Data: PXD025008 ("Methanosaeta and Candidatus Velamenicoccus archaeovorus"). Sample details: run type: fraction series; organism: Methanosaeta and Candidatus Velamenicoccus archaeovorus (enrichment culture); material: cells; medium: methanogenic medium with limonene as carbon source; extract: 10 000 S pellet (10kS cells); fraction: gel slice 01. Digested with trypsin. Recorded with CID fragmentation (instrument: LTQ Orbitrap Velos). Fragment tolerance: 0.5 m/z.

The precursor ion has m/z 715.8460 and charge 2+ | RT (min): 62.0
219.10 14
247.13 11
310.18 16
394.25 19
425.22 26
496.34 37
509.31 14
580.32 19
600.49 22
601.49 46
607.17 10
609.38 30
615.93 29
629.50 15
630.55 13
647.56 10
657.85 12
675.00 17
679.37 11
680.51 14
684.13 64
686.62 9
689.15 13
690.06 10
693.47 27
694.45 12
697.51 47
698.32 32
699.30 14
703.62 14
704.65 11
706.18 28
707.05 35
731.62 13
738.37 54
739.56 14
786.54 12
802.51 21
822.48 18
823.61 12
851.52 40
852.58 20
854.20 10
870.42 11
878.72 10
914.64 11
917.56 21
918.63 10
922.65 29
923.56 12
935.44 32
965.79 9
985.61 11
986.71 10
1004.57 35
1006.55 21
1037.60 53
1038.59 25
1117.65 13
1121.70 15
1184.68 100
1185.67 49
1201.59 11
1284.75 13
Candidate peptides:
1. M[+15.9949]VFDALEIADYK (99%)
Molecular formula: C65H99N13O21S
Bond coverage: 10 of 11
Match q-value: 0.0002
Observed mass: 1429.677 Da
Order not shown by the fragments: M1-V2
Ion assignments: 310.18: y2+, 425.22: y3+, 496.34: y4+, 609.38: y5+, 738.37: y6+, 851.52: y7+, 922.65: y8+, 1037.60: y9+, 1184.68: y10+, 247.13: b2+, 394.25: b3+, 509.31: b4+, 580.32: b5+, 693.47: b6+, 822.48: b7+, 935.44: b8+, 1006.55: b9+, 1121.70: b10+, 1284.75: b11+, 917.56: b8-H2O+, 219.10: a2+, 707.05: precursor-H2O++, 694.45: b6+ isotope, 739.56: y6+ isotope, 823.61: b7+ isotope, 852.58: y7+ isotope, 918.63: b8-H2O+ isotope, 923.56: y8+ isotope, 1038.59: y9+ isotope, 1185.67: y10+ isotope